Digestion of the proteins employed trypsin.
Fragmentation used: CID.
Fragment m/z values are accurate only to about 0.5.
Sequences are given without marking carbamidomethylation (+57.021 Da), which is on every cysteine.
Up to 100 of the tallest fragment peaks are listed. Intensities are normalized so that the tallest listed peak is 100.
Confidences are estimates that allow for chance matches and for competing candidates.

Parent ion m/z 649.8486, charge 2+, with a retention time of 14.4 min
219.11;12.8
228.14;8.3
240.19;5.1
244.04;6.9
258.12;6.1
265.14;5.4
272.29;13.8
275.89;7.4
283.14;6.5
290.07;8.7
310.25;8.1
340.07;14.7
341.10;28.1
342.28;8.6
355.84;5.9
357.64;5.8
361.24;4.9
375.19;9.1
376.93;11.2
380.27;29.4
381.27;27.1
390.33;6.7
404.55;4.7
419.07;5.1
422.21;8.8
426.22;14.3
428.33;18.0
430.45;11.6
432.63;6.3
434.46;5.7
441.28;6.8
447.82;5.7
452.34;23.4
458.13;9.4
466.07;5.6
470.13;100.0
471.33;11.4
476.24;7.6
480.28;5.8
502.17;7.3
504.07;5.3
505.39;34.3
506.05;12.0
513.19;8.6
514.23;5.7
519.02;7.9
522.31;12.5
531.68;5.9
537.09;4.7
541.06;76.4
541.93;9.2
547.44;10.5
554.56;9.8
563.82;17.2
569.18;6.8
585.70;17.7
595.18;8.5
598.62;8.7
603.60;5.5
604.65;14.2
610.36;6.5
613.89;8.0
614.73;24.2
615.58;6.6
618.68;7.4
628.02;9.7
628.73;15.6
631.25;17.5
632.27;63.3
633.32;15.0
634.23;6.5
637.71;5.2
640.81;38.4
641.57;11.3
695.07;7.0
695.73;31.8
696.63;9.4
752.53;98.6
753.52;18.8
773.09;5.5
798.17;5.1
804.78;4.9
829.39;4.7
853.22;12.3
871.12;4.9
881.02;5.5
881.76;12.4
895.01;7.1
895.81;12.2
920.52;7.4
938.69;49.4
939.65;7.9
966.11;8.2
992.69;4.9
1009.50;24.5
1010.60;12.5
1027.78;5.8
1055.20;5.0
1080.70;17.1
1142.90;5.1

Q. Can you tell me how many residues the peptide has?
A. The peptide is 13 residues long.

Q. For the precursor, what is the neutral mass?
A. 1297.683 Da, where the mass equals 2 times (m/z − 1.00728).

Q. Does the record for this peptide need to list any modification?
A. No reportable modification.

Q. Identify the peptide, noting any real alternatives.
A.
- AFAAGEGPKPTPR - 99%

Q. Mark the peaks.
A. 219.11 b2; 272.29 y2 or b3-H2O; 290.07 b3; 361.24 b4; 376.93 y7(2+); 390.33 a5; 452.34 y4-H2O; 470.13 y9(2+) or y4; 505.39 y10(2+); 541.06 y11(2+); 547.44 b6; 598.62 y5; 614.73 y12(2+); 640.81 precursor-H2O(2+); 695.73 y6; 696.63 y6 iso1; 752.53 y7; 753.52 y7 iso1; 829.39 b9; 881.76 y8; 920.52 y9-H2O; 938.69 y9; 939.65 y9 iso1; 992.69 y10-NH3; 1009.50 y10 or b11-H2O; 1027.78 b11; 1080.70 y11

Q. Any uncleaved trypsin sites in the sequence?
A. None were missed.